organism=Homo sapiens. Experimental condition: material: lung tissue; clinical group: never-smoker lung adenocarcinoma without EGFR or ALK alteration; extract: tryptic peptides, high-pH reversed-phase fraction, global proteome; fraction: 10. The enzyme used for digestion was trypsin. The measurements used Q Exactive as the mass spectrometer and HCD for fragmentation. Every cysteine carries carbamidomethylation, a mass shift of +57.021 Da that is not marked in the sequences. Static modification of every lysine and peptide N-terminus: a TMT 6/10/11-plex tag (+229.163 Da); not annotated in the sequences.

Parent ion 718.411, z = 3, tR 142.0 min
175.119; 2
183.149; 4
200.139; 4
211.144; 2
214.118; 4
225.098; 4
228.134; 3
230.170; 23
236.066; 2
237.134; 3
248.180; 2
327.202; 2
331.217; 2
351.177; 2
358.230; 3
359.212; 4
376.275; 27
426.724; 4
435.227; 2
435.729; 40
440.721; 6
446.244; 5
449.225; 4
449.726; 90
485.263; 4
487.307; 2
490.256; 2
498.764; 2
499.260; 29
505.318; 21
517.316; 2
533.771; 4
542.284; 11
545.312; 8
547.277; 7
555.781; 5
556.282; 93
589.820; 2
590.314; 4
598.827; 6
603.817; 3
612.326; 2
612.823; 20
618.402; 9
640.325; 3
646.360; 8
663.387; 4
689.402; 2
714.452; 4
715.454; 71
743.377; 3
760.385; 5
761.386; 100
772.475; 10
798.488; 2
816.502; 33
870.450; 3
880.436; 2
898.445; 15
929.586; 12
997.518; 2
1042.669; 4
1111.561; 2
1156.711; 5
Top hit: ESVTDHVNLITPLEK
Estimated probability: 0.99
Calculated mass: 2152.2145 Da | Share of listed intensity explained: 83% | Bonds covered: 14 of 14 | Species: Homo sapiens
Peaks accounted for:
  761.386 b5
  556.282 b8++
  449.726 b6++
  715.454 y4
  816.502 y5
  499.260 b7++
  376.275 y1
  230.170 whole tag
  505.318 y2
  612.823 b9++
  898.445 b6
  929.586 y6
  618.402 y3
  545.312 b3
  646.360 b4
  547.277 b8-H2O++
  440.721 b6-H2O++
  1156.711 y8
  446.244 b2
  1042.669 y7
  359.212 b1
  214.118 int. VN
  183.149 int. PL-CO
  200.139 int. NL-CO
  358.230 y4++
  870.450 a6
  743.377 b5-H2O
  228.134 int. NL
  237.134 int. HV
  603.817 b9-H2O++
  997.518 b7
  1111.561 b8
  331.217 a1
  880.436 b6-H2O
  517.316 a3
  487.307 y2-H2O
  327.202 int. VNL
  490.256 b7-H2O++
  211.144 int. PL
  351.177 int. HVN
  798.488 y5-H2O